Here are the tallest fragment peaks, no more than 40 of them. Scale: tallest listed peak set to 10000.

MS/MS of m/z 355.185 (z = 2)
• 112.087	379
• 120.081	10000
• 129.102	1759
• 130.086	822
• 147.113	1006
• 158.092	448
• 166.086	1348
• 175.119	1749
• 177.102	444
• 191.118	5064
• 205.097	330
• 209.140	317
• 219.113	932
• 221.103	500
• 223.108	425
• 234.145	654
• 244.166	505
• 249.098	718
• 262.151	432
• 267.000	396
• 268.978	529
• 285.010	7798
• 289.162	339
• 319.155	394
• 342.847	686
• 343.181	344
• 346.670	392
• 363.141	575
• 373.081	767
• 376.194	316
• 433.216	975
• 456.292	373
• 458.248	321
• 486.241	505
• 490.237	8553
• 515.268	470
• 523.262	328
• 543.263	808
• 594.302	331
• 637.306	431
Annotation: 147.113 is y1 | 234.145 is y2 | 363.141 is b4 | 129.102 is y1-H2O | 130.086 is y1-NH3 | 346.670 is precursor-NH3 2+
Shortlist: {"HGGE(-18.01)ISK": 0.35}
Observed mass: 708.355 Da

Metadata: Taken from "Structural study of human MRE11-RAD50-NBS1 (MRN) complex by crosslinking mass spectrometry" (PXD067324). Source species: Homo sapiens. The sample: material: purified recombinant MRN complex with ATM and DNA; strain: Expi293F (expression host); treatment: BS3 crosslinking with 80 bp dsDNA, ATP and ATM; extract: in-gel trypsin digest. enzyme=trypsin. The measurements were made on Orbitrap Exploris 480. Fragment m/z values are singly charged equivalents where a charge could be assigned, and as recorded otherwise.